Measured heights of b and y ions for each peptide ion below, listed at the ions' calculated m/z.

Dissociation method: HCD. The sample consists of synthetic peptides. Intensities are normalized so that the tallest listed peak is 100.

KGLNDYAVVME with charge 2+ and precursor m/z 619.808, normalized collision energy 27
148.060 | 42 "y1" / 186.124 | 1 "b2"
279.101 | 77 "y2" / 299.208 | 1 "b3"
378.169 | 9 "y3" / 381.693 | 4 "b7++"
431.227 | 8 "b8++" / 480.761 | 8 "b9++"
528.278 | 2 "b5" / 691.341 | 4 "b6"
762.378 | 21 "b7" / 861.446 | 75 "b8"
960.515 | 100 "b9" / 1053.492 | 1 "y9"
1091.555 | 14 "b10"

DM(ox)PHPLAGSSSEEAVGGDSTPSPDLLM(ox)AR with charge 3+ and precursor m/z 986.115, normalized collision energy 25
175.119 | 3 "y1" / 246.156 | 3 "y2"
263.070 | 2 "b2" / 393.191 | 5 "y3"
416.223 | 8 "y7++" / 497.181 | 3 "b4"
506.276 | 4 "y4" / 508.266 | 27 "y9++"
558.790 | 6 "y10++" / 613.261 | 4 "b12++"
619.360 | 4 "y5" / 677.783 | 22 "b13++"
688.330 | 2 "y13++" / 707.318 | 2 "b6"
713.301 | 42 "b14++" / 716.840 | 4 "y14++"
762.835 | 16 "b15++" / 766.375 | 5 "y15++"
778.355 | 4 "b7" / 791.346 | 7 "b16++"
801.893 | 1 "y16++" / 819.857 | 2 "b17++"
831.439 | 16 "y7" / 835.377 | 2 "b8"
877.370 | 9 "b18++" / 918.471 | 5 "y8"
920.886 | 4 "b19++" / 922.409 | 4 "b9"
971.410 | 4 "b20++" / 974.452 | 9 "y19++"
1009.441 | 2 "b10" / 1015.524 | 100 "y9"
1096.473 | 2 "b11" / 1116.572 | 10 "y10"
1203.604 | 8 "y11" / 1225.515 | 3 "b12"
1318.631 | 5 "y12" / 1354.558 | 5 "b13"
1375.652 | 7 "y13" / 1425.595 | 14 "b14"
1432.674 | 18 "y14" / 1524.663 | 15 "b15"
1531.742 | 2 "y15" / 1581.685 | 4 "b16"
1753.733 | 2 "b18" / 1941.813 | 2 "b20"

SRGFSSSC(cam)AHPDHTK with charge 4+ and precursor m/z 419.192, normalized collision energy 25
147.113 | 4 "y1" / 224.619 | 1 "b4++"
244.140 | 5 "b2" / 248.160 | 7 "y2"
268.135 | 14 "b5++" / 299.153 | 13 "y5++"
301.162 | 15 "b3" / 311.651 | 1 "b6++"
322.480 | 1 "y8+++" / 351.491 | 9 "y9+++"
367.683 | 7 "y6++" / 380.501 | 7 "y10+++"
385.219 | 10 "y3" / 403.201 | 11 "y7++"
409.512 | 2 "y11+++" / 448.230 | 54 "b4"
483.217 | 36 "y8++" / 500.246 | 1 "y4"
509.885 | 1 "b14+++" / 526.733 | 100 "y9++"
535.262 | 25 "b5" / 570.249 | 75 "y10++"
597.299 | 35 "y5" / 613.765 | 20 "y11++"
622.294 | 7 "b6" / 734.358 | 7 "y6"

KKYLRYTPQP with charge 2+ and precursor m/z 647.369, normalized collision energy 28
116.071 | 33 "y1" / 244.129 | 3 "y2"
257.197 | 5 "b2" / 341.182 | 10 "y3"
477.282 | 3 "b7++" / 525.808 | 10 "b8++"
583.322 | 11 "y9++" / 589.838 | 100 "b9++"
761.394 | 3 "y6" / 874.478 | 4 "y7"
953.557 | 11 "b7" / 1037.542 | 22 "y8"
1165.636 | 7 "y9" / 1178.668 | 10 "b9"

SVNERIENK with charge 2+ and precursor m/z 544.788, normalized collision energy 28
147.113 | 100 "y1" / 187.108 | 34 "b2"
261.156 | 44 "y2" / 451.738 | 33 "y7++"
501.272 | 20 "y8++" / 699.378 | 16 "b6"
788.426 | 37 "y6" / 828.421 | 73 "b7"
902.469 | 87 "y7" / 942.464 | 27 "b8"

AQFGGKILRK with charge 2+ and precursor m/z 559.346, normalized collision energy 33
147.113 | 27 "y1" / 200.103 | 64 "b2"
386.264 | 10 "y7++" / 416.298 | 7 "y3"
459.798 | 53 "y8++" / 486.293 | 6 "b9++"
529.382 | 16 "y4" / 714.498 | 17 "y6"
771.520 | 53 "y7" / 918.588 | 100 "y8"

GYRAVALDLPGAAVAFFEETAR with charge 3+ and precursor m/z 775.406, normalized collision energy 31
175.119 | 7 "y1" / 246.156 | 6 "y2"
347.204 | 10 "y3" / 377.193 | 1 "b3"
423.727 | 7 "b8++" / 450.217 | 2 "y7++"
476.246 | 13 "y4" / 480.269 | 7 "b9++"
528.795 | 4 "b10++" / 535.269 | 1 "y9++"
547.299 | 5 "b5" / 557.306 | 21 "b11++"
592.825 | 27 "b12++" / 605.289 | 21 "y5"
618.336 | 7 "b6" / 628.343 | 33 "b13++"
677.878 | 8 "b14++" / 683.344 | 33 "y13++"
713.396 | 6 "b15++" / 731.420 | 8 "b7"
752.357 | 42 "y6" / 786.930 | 2 "b16++"
846.447 | 73 "b8" / 899.426 | 74 "y7"
959.531 | 90 "b9" / 970.463 | 100 "y8"
1069.531 | 37 "y9" / 1113.605 | 6 "b11"
1140.568 | 23 "y10" / 1184.642 | 6 "b12"
1211.605 | 4 "y11" / 1255.679 | 17 "b13"
1268.627 | 12 "y12" / 1354.748 | 2 "b14"
1365.680 | 18 "y13" / 1425.785 | 2 "b15"

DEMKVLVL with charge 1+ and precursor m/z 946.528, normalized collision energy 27
245.077 | 21 "b2" / 376.117 | 22 "b3"
504.212 | 31 "b4" / 603.281 | 100 "b5"
702.458 | 3 "y6" / 716.365 | 99 "b6"
815.433 | 80 "b7"

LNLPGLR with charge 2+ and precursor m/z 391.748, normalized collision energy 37
175.119 | 30 "y1" / 221.642 | 9 "y4++"
228.134 | 56 "b2" / 288.203 | 2 "y2"
345.224 | 17 "y3" / 442.277 | 100 "y4"
555.361 | 24 "y5" / 669.404 | 22 "y6"

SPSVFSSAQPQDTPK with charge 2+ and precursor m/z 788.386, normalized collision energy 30
147.113 | 11 "y1" / 185.092 | 30 "b2"
244.166 | 24 "y2" / 272.124 | 36 "b3"
345.213 | 16 "y3" / 371.193 | 25 "b4"
460.240 | 7 "y4" / 518.261 | 20 "b5"
588.299 | 4 "y5" / 605.293 | 8 "b6"
685.352 | 100 "y6" / 744.870 | 6 "y14++"
813.410 | 13 "y7" / 884.447 | 23 "y8"
891.421 | 12 "b9" / 971.479 | 36 "y9"
1058.511 | 74 "y10" / 1205.580 | 100 "y11"
1304.648 | 12 "y12" / 1391.680 | 17 "y13"

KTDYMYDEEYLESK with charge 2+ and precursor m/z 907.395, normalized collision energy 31
147.113 | 23 "y1" / 230.150 | 16 "b2"
234.145 | 100 "y2" / 345.177 | 85 "b3"
363.187 | 40 "y3" / 476.271 | 35 "y4"
508.240 | 17 "b4" / 523.710 | 1 "b8++"
588.232 | 1 "b9++" / 639.335 | 31 "y5"
768.377 | 17 "y6" / 802.344 | 16 "b6"
897.420 | 28 "y7" / 917.371 | 21 "b7"
1012.447 | 41 "y8" / 1046.414 | 10 "b8"
1175.510 | 83 "y9" / 1306.551 | 33 "y10"
1338.519 | 25 "b10" / 1451.604 | 12 "b11"
1469.614 | 17 "y11" / 1580.646 | 7 "b12"
1584.641 | 15 "y12" / 1667.678 | 2 "b13"
1685.689 | 11 "y13"

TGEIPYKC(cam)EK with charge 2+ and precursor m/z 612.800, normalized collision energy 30
147.113 | 18 "y1" / 159.076 | 20 "b2"
288.119 | 99 "b3" / 401.203 | 14 "b4"
412.702 | 16 "y6++" / 469.244 | 8 "y7++"
562.276 | 12 "y9++" / 824.397 | 100 "y6"
937.481 | 10 "y7"